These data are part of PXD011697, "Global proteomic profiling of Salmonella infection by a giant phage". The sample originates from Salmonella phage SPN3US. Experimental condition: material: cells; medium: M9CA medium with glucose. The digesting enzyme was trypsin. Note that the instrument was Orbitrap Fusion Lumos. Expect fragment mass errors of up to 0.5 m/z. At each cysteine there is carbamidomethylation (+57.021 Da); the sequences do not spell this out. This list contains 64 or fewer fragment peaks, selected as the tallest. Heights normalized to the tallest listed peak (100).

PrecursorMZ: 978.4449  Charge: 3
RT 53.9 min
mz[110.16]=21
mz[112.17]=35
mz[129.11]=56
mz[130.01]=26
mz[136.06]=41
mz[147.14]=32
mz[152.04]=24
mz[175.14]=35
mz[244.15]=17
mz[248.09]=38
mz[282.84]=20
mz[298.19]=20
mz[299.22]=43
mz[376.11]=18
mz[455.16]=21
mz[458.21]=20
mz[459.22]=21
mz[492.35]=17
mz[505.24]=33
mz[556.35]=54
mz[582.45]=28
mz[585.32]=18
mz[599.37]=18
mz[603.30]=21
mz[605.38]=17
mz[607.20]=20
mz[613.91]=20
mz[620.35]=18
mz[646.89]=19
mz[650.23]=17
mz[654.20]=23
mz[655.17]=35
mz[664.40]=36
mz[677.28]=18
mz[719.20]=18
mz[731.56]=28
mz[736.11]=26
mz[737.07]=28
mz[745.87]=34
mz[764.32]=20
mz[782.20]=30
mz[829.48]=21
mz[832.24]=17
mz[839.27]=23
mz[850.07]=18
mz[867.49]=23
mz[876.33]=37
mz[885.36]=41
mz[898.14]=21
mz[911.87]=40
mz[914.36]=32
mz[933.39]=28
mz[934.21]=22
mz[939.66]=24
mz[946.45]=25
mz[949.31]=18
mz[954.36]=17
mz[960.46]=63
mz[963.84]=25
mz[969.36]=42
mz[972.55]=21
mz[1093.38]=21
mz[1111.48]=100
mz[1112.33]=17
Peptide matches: {"KGGSEWHGSWNTYFNAPEHKDEGATK": "99%"}
Molecular formula: C130H181N37O42
Theoretical neutral mass: 2932.3165 Da
Precursor error: -1.2 ppm
Share of listed intensity explained: 47%
Order not shown by the fragments: K1-E5, W6-H7, S9-N11, F14-N15, H19-K20, G23-A24
Peak labels: 147.14 y1, 248.09 y2, 376.11 y4, 505.24 y5, 620.35 y6, 885.36 y8, 1111.48 y10, 556.35 y10^2, 459.22 b5, 782.20 b7, 839.27 b8, 613.91 b11^2, 664.40 b12^2, 745.87 b13^2, 876.33 b15^2, 960.46 b17^2, 129.11 y1-H2O, 764.32 b7-H2O, 911.87 b16^2 or y16^2, 1093.38 b19^2 or y10-H2O, 972.55 precursor-H2O^3, 110.16 imm H, 136.06 imm Y, 1112.33 y10 M+1